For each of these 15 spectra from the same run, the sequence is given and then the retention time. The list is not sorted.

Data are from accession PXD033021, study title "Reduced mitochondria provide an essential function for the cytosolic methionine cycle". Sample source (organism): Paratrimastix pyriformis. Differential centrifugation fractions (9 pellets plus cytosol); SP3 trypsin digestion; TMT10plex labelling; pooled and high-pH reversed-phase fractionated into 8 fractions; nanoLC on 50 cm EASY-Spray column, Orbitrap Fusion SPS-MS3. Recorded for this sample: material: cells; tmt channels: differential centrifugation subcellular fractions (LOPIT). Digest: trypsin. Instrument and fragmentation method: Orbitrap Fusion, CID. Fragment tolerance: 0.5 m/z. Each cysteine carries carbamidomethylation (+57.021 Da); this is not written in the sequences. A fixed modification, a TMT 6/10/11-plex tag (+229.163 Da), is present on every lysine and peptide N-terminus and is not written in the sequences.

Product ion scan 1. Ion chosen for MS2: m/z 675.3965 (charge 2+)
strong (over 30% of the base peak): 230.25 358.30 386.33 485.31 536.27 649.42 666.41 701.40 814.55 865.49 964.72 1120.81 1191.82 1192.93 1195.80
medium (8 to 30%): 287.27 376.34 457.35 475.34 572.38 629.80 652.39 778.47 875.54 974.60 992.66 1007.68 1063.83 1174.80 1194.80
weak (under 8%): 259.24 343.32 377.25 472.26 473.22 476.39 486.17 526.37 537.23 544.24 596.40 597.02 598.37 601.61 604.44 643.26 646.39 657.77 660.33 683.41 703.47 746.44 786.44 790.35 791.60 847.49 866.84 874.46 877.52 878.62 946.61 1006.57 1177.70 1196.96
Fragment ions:
  376.34 y1 +K
  536.27 y2 +C
  649.42 y3 +I
  778.47 y4 +E
  865.49 y5 +S
  964.72 y6 +V
  1063.83 y7 +V
  287.27 b1 +G
  386.33 b2 +V
  485.31 b3 +V
  572.38 b4 +S
  701.40 b5 +E
  814.55 b6 +I
  974.60 b7 +C
  847.49 y5-H2O
  683.41 b5-H2O
  259.24 a1
  358.30 a2
  457.35 a3
  666.41 prec-H2O++
  377.25 y1 iso1
  486.17 b3 iso1
  537.23 y2 iso1
Proposed peptides:
1. GVVSEICK: confident
tR = 78.7 min

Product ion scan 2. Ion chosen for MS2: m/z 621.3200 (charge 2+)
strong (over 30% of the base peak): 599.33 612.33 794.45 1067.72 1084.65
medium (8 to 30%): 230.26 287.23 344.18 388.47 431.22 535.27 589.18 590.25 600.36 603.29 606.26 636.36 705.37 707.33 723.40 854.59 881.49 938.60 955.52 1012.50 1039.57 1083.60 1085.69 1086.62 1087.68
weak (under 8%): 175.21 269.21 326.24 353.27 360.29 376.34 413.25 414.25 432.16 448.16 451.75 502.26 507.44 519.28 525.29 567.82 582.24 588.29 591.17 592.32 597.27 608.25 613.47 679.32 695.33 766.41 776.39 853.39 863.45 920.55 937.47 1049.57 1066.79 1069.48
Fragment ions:
  175.21 y1 +R
  448.16 y4 +SGE
  519.28 y5 +A
  606.26 y6 +S
  707.33 y7 +T
  854.59 y8 +F
  955.52 y9 +T
  287.23 b1 +G
  388.47 b2 +T
  535.27 b3 +F
  636.36 b4 +T
  723.40 b5 +S
  794.45 b6 +A
  881.49 b7 +S
  938.60 b8 +G
  1067.72 b9 +E
  344.18 y3-NH3
  431.22 y4-NH3
  502.26 y5-NH3
  588.29 y6-H2O
  937.47 y9-H2O
  705.37 b5-H2O
  776.39 b6-H2O
  863.45 b7-H2O
  920.55 b8-H2O
  1049.57 b9-H2O
  360.29 a2
  507.44 a3
  766.41 a6
  1039.57 a9
  612.33 prec-H2O++
  432.16 y4-NH3 iso1
Proposed peptides:
1. GTFTSASGER: confident
tR = 45.9 min

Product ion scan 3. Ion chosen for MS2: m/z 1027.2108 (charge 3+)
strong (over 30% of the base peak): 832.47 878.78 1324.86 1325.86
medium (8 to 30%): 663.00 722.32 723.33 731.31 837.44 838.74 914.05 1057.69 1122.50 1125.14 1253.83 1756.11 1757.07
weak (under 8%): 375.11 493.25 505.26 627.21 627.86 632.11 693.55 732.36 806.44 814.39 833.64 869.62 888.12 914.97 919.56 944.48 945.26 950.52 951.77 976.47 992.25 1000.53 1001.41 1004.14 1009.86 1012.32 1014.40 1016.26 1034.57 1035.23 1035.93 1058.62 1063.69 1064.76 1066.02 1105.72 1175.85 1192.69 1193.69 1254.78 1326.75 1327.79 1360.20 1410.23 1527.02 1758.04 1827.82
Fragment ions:
  375.11 y3 +LSR
  722.32 y6 +PSY
  837.44 y7 +D
  950.52 y8 +L
  1063.69 y9 +I
  1192.69 y10 +E
  1756.11 y15
  878.78 y15++
  914.05 y16++ +A
  1012.32 y18++ +PV
  731.31 b5
  832.47 b6 +T
  1000.53 b8 +PA
  1057.69 b9 +G
  1253.83 b11 +PV
  1324.86 b12 +A
  663.00 b12++
  888.12 b16++
  944.48 b17++ +L
  1122.50 b20++ +EIL
  869.62 y15-H2O++
  814.39 b6-H2O
  723.33 y6 iso1
  732.36 b5 iso1
  833.64 b6 iso1
  1001.41 b8 iso1
  1058.62 b9 iso1
  1064.76 y9 iso1
  1193.69 y10 iso1
  1254.78 b11 iso1
  1325.86 b12 iso1
  1757.07 y15 iso1
Proposed peptides:
1. SGEEVTPAGPVAPPQQLEILDPSYLSR: confident
tR = 143.7 min

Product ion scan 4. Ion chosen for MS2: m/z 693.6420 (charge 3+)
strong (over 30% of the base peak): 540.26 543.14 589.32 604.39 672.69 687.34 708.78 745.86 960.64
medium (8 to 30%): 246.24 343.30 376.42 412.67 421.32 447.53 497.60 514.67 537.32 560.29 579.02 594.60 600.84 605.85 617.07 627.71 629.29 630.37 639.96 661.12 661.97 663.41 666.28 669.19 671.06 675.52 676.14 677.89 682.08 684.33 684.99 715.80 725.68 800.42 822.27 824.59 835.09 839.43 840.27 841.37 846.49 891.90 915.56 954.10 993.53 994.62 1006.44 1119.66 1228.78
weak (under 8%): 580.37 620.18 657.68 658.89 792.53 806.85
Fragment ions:
  540.26 y4
  687.34 y5 +F
  800.42 y6 +L
  960.64 y7 +C
  537.32 y8++ +I
  745.86 y11++ +PCC
  589.32 b3 +DED
  846.49 b5 +PC
  1006.44 b6 +C
  560.29 b7++ +I
Proposed peptides:
1. DEDPCCICLFPMHR: confident
tR = 104.3 min

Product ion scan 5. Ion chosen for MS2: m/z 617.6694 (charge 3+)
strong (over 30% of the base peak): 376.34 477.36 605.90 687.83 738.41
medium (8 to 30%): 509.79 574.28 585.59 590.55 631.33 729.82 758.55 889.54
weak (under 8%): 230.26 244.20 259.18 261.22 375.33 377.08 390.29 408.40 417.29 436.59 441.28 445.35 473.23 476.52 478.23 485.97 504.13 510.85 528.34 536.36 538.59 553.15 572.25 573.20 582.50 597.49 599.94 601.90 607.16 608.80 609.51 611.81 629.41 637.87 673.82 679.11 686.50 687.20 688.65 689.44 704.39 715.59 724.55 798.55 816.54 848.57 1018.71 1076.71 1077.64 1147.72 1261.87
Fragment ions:
  376.34 y1 +K
  477.36 y2 +T
  590.55 y3 +L
  704.39 y4 +N
  528.34 b3 +LNA
  629.41 b4 +T
  758.55 b5 +E
  889.54 b6 +M
  445.35 b6++
  1018.71 b7 +E
  509.79 b7++
  1147.72 b8 +E
  574.28 b8++
  1261.87 b9 +N
  631.33 b9++
  687.83 b10++ +L
  738.41 b11++ +T
  686.50 y4-H2O
  816.54 y5-NH3
  679.11 b10-H2O++
  478.23 y2 iso1
Proposed peptides:
1. LNATEMEENLTK: confident
tR = 102.5 min

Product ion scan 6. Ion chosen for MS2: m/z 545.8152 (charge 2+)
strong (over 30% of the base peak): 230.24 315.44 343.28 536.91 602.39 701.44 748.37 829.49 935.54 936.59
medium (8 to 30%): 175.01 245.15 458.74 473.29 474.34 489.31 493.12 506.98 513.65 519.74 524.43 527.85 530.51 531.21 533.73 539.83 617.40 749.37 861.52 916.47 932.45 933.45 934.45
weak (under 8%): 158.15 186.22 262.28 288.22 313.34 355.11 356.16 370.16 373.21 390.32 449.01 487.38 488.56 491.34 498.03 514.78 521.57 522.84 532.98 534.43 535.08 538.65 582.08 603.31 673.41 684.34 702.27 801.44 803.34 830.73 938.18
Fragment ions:
  175.01 y1 +R
  262.28 y2 +S
  390.32 y3 +Q
  489.31 y4 +V
  617.40 y5 +Q
  748.37 y6 +M
  343.28 b1 +I
  474.34 b2 +M
  602.39 b3 +Q
  701.44 b4 +V
  829.49 b5 +Q
  916.47 b6 +S
  158.15 y1-NH3
  373.21 y3-NH3
  684.34 b4-NH3
  315.44 a1
  673.41 a4
  245.15 y2-NH3 or y4++
  536.91 prec-H2O++
  603.31 b3 iso1
  702.27 b4 iso1
  749.37 y6 iso1
Proposed peptides:
1. IMQVQSR: confident
tR = 60.3 min

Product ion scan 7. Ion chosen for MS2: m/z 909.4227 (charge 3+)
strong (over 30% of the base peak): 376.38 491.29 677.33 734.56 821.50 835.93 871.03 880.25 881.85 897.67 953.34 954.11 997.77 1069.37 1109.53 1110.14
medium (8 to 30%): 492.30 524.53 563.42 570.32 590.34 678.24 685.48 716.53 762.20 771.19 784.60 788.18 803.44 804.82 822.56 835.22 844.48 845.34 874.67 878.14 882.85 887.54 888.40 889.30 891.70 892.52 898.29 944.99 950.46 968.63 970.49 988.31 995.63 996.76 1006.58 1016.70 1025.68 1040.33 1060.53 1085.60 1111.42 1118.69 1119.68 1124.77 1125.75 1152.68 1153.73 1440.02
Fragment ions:
  376.38 y1 +K
  491.29 y2 +D
  590.34 y3 +V
  677.33 y4 +S
  734.56 y5 +G
  821.50 y6 +S
  968.63 y7 +F
  788.18 y13++
  570.32 b4
  685.48 b5 +D
  1152.68 b8 +CCF
  771.19 b12++
  844.48 b13++ +M[Oxidation]
  880.25 b14++ +A
  953.34 b15++ +F
  1025.68 b17++ +SG
  1069.37 b18++ +S
  1118.69 b19++ +V
  716.53 y5-H2O
  803.44 y6-H2O
  950.46 y7-H2O
  871.03 b14-H2O++
  1016.70 b17-H2O++
  1109.53 b19-H2O++
  492.30 y2 iso1
  678.24 y4 iso1
  822.56 y6 iso1
  1153.73 b8 iso1
Proposed peptides:
1. AGVLDCCFGDDTM[Oxidation]AFSGSVDK: confident
tR = 122.5 min

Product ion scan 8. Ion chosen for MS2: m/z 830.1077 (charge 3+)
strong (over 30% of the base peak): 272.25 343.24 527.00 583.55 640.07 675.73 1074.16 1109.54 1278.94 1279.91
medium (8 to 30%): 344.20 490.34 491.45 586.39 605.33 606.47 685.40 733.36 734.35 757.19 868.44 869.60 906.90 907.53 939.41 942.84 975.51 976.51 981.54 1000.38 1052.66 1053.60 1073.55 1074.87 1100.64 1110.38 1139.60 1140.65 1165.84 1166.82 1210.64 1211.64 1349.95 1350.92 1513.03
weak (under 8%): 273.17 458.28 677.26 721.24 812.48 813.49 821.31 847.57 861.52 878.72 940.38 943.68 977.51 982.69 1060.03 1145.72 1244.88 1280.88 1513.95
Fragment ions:
  272.25 y2 +PR
  343.24 y3 +A
  490.34 y4 +F
  605.33 y5 +D
  733.36 y7 +GA
  861.52 y8 +Q
  976.51 y9 +D
  1139.60 y10 +Y
  1210.64 y11 +A
  458.28 b2 +ID
  868.44 b6
  981.54 b7 +I
  491.45 b7++
  1052.66 b8 +A
  527.00 b8++
  1165.84 b9 +L
  583.55 b9++
  1278.94 b10 +L
  640.07 b10++
  1349.95 b11 +A
  675.73 b11++
  1513.03 b12 +Y
  757.19 b12++
  878.72 b14++ +DQ
  906.90 b15++ +G
  942.84 b16++ +A
  1000.38 b17++ +D
  1109.54 b19++ +FA
  1073.55 y20++ or b18++
  734.35 y7 iso1
  869.60 b6 iso1
  977.51 y9 iso1
  982.69 b7 iso1
  1053.60 b8 iso1
  1140.65 y10 iso1
  1166.82 b9 iso1
  1211.64 y11 iso1
  1279.91 b10 iso1
  1350.92 b11 iso1
  1513.95 b12 iso1
Proposed peptides:
1. IDPQGQIALLAYDQGADFAPR: confident
tR = 144.2 min

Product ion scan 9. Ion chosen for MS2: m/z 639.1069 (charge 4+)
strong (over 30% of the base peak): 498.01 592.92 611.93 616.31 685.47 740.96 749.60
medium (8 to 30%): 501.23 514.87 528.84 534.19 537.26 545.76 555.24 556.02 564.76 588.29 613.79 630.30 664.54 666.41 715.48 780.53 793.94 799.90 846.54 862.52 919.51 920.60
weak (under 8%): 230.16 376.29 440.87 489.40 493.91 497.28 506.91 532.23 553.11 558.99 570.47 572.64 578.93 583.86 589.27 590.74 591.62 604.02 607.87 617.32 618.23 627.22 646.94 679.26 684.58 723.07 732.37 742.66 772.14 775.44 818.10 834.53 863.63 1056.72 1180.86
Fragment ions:
  376.29 y1 +K
  440.87 y3++ +FK
  498.01 y4++ +N
  611.93 y6++ +LD
  749.60 y8++ +QF
  818.10 y9++ +H
  545.76 y9+++
  846.54 y10++ +G
  564.76 y10+++
  613.79 y11+++ +F
  501.23 b3 +VGD
  616.31 b4 +D
  715.48 b5 +V
  862.52 b6 +F
  919.51 b7 +G
  528.84 b8++ +H
  592.92 b9++ +Q
  666.41 b10++ +F
  723.07 b11++ +L
  780.53 b12++ +D
  583.86 b9-H2O++
  588.29 a4
  834.53 a6
  685.47 y7++ or y13+++
  617.32 b4 iso1
  920.60 b7 iso1
Proposed peptides:
1. VGDDVFGHQFLDNFKK: confident
tR = 116.7 min

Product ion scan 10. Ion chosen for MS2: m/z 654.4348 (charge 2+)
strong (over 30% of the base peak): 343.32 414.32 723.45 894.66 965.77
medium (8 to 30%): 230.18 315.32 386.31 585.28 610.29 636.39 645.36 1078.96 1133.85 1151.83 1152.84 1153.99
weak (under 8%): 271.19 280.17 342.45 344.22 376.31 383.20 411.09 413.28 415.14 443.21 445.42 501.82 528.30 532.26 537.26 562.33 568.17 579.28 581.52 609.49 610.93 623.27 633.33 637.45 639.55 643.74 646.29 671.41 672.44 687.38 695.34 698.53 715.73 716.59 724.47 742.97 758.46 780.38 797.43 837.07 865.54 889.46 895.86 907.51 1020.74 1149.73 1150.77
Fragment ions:
  585.28 y5
  698.53 y6 +L
  894.66 y8 +PV
  965.77 y9 +A
  343.32 b1 +L
  414.32 b2 +A
  610.29 b4 +PV
  723.45 b5 +L
  907.51 b7 +PS
  1020.74 b8 +L
  1133.85 b9 +I
  271.19 y2-NH3
  315.32 a1
  386.31 a2
  645.36 prec-H2O++
  415.14 b2 iso1
  724.47 b5 iso1
Proposed peptides:
1. LAPVLPSLIR: confident
tR = 129.2 min

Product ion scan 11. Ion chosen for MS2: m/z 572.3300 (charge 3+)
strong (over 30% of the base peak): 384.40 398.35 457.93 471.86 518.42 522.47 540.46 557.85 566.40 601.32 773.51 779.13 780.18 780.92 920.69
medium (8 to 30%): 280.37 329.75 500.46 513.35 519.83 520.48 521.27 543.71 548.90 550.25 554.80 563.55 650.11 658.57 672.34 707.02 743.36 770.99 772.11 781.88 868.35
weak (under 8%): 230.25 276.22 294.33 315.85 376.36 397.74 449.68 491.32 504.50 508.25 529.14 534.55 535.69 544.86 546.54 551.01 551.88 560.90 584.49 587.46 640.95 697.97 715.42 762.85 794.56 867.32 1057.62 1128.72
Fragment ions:
  504.50 y4
  601.32 y5 +P
  672.34 y6 +A
  773.51 y7 +T
  920.69 y8 +F
  1057.62 y9 +H
  1128.72 y10 +A
  587.46 b1 +K
  294.33 b1++
  658.57 b2 +A
  329.75 b2++
  398.35 b3++ +H
  522.47 b5++ +FT
  557.85 b6++ +A
  650.11 b8++ +PS
  707.02 b9++ +N
  770.99 b10++ +Q
  520.48 y9-H2O++
  513.35 b5-H2O++
  548.90 b6-H2O++
  640.95 b8-H2O++
  697.97 b9-H2O++
  471.86 b4++ or b9+++
  566.40 prec-H2O+++
Proposed peptides:
1. KAHFTAPSNQR: confident
tR = 39.9 min

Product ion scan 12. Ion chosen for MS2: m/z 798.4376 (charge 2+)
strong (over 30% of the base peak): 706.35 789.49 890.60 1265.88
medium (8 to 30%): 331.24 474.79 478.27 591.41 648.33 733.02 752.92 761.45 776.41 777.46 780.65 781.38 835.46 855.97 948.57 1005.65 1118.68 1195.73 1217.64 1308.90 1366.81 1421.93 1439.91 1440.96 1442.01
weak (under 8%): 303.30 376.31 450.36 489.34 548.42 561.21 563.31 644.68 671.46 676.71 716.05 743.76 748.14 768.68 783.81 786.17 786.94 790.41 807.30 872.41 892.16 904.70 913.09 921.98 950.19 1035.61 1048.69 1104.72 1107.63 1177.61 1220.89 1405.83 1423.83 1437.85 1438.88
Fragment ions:
  561.21 y4
  648.33 y5 +S
  761.45 y6 +L
  890.60 y7 +E
  1005.65 y8 +D
  1118.68 y9 +L
  1265.88 y10 +F
  331.24 b1 +T
  478.27 b2 +F
  591.41 b3 +L
  706.35 b4 +D
  835.46 b5 +E
  948.57 b6 +L
  1035.61 b7 +S
  1195.73 b8 +C
  1308.90 b9 +I
  1421.93 b10 +I
  872.41 y7-H2O
  1177.61 b8-H2O
  303.30 a1
  450.36 a2
  563.31 a3
  789.49 prec-H2O++
Proposed peptides:
1. TFLDELSCIIR: confident
tR = 158.2 min

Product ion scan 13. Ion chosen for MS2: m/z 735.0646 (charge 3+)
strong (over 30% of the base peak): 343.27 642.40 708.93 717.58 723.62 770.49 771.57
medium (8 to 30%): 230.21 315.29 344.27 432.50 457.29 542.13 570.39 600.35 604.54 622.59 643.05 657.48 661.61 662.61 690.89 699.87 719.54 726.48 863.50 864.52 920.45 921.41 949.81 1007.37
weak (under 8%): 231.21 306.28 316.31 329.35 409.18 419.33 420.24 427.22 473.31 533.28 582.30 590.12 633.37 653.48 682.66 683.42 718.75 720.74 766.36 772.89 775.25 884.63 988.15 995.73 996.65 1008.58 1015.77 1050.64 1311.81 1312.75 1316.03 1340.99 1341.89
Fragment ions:
  306.28 y2 +MR
  419.33 y3 +L
  582.30 y4 +Y
  766.36 y6 +PS
  863.50 y7 +P
  432.50 y7++
  920.45 y8 +G
  1007.37 y9 +S
  604.54 y11++ +SN
  717.58 y13++ +PQ
  343.27 b1 +L
  600.35 b4 +SGL
  657.48 b5 +G
  770.49 b6 +L
  995.73 b8 +PQ
  542.13 b9++ +S
  642.40 b11++ +NS
  719.54 b13++ +GP
  949.81 b17++
  633.37 b11-H2O++
  315.29 a1
  771.57 b6 iso1
  864.52 y7 iso1
  921.41 y8 iso1
Proposed peptides:
1. LSGLGLPQSNSGPPSYLMR: confident
tR = 126.2 min

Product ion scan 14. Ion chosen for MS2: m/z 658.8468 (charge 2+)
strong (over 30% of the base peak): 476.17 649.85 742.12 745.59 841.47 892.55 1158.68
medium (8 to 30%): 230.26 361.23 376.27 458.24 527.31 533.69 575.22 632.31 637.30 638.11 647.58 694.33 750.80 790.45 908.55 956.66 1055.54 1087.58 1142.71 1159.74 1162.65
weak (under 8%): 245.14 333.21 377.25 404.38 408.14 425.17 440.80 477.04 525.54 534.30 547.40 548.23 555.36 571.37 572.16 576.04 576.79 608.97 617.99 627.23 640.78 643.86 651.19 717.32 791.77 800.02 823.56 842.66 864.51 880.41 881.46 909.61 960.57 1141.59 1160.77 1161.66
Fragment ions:
  425.17 y3 +YSR
  572.16 y4 +F
  742.12 y6 +GL
  841.47 y7 +V
  956.66 y8 +D
  361.23 b1 +M
  476.17 b2 +D
  575.22 b3 +V
  632.31 b4 +G
  745.59 b5 +L
  892.55 b6 +F
  1055.54 b7 +Y
  1142.71 b8 +S
  245.14 y2-NH3
  408.14 y3-NH3
  555.36 y4-NH3
  823.56 y7-H2O
  458.24 b2-H2O
  333.21 a1
  547.40 a3
  864.51 a6
  649.85 prec-H2O++
  477.04 b2 iso1
  576.04 b3 iso1
  842.66 y7 iso1
Proposed peptides:
1. MDVGLFYSR: confident
tR = 112.8 min

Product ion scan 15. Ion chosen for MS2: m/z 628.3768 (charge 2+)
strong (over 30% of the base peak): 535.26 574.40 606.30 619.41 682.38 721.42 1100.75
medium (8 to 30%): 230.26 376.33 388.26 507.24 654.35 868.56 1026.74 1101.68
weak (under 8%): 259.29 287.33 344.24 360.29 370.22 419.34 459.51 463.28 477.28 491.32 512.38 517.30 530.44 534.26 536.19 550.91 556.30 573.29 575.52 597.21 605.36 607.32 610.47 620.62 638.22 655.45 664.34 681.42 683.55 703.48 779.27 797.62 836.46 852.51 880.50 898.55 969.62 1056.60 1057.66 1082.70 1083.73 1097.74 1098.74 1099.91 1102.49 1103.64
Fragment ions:
  376.33 y1 +K
  477.28 y2 +T
  574.40 y3 +P
  721.42 y4 +F
  868.56 y5 +F
  969.62 y6 +T
  287.33 b1 +G
  388.26 b2 +T
  535.26 b3 +F
  682.38 b4 +F
  880.50 b6 +PT
  556.30 y3-H2O
  703.48 y4-H2O
  370.22 b2-H2O
  517.30 b3-H2O
  664.34 b4-H2O
  259.29 a1
  360.29 a2
  507.24 a3
  654.35 a4
  852.51 a6
  619.41 prec-H2O++
  536.19 b3 iso1
  575.52 y3 iso1
  683.55 b4 iso1
Proposed peptides:
1. GTFFPTK: confident
tR = 93.6 min